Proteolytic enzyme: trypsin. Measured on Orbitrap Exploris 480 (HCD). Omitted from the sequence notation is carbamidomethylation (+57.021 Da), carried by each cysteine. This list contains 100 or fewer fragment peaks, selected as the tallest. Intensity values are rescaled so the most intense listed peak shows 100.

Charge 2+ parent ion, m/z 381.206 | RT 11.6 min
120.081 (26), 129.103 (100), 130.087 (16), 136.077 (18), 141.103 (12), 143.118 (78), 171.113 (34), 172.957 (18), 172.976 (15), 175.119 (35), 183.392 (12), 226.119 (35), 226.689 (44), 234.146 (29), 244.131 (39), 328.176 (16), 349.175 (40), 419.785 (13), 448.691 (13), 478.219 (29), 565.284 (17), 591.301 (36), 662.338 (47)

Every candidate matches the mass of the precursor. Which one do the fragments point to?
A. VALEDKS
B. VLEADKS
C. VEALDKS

VALEDKS, candidate A. For the b and y ions, the match counts are 6 for A, 3 for B and 3 for C.

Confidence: 0.99
Annotation: 143.12 (a2) | 171.11 (b2) | 234.15 (y2) | 244.13 (internal-DK) | 349.18 (y3) | 478.22 (y4) | 591.30 (y5) | 662.34 (y6)